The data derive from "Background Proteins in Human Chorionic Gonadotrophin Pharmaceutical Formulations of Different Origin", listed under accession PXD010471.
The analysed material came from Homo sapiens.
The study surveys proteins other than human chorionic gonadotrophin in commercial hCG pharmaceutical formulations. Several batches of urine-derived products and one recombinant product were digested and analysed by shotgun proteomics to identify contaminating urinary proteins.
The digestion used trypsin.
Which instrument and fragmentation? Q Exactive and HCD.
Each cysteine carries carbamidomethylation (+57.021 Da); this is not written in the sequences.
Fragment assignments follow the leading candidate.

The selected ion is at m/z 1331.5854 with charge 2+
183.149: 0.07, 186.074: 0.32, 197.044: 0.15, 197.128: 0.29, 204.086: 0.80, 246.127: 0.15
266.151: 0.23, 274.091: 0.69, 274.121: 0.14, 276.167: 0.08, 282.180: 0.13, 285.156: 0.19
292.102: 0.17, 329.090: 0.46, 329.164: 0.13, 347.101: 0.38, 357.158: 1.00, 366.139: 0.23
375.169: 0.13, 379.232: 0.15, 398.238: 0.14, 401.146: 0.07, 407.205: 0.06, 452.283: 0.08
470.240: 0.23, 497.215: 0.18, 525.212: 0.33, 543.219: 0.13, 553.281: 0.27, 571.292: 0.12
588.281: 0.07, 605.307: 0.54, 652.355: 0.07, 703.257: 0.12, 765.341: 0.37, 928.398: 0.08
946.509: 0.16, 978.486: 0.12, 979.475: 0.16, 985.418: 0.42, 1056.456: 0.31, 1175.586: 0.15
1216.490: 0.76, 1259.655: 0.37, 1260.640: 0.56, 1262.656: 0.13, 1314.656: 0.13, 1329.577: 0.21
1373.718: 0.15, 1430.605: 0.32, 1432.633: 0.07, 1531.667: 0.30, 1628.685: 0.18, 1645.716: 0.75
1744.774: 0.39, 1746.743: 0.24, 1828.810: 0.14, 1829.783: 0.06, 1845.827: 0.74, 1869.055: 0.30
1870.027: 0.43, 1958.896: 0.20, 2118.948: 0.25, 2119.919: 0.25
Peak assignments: 276.167 -> y2 +TR, 407.205 -> y3 +M, 605.307 -> y5 +PT, 765.341 -> y6 +C, 928.398 -> y7 +Y, 985.418 -> y8 +G, 1056.456 -> y9 +A, 1216.490 -> y10 +C, 1329.577 -> y11 +I, 1430.605 -> y12 +T, 1531.667 -> y13 +T, 1645.716 -> y14 +N, 1744.774 -> y15 +V, 1845.827 -> y16 +T, 1958.896 -> y17 +I, 2118.948 -> y18 +C, 347.101 -> b3 +EGC, 543.219 -> b5 +PV, 703.257 -> b6 +C, 588.281 -> y5-NH3, 1628.685 -> y14-NH3, 1828.810 -> y16-NH3, 329.090 -> b3-H2O, 525.212 -> b5-H2O, 197.128 -> int PV, 246.127 -> int CI-CO, 274.121 -> int CI, 357.158 -> int CPV, 375.169 -> int CIT, 470.240 -> int PVCI, 571.292 -> int PVCIT
Best hit: EGCPVCITVNTTICAGYCPTMTR with an M+1 precursor (prob. 99%)
Mods: only the fixed ones; Molecular formula: C108H177N31O37S5; Calculated mass: 2660.1525 Da; Share of listed intensity explained: 57%; Neutral mass: 2661.156 Da (M+1 peak); Residues the ladder does not order: E1-C3, P4-V5, P19-T20, T22-R23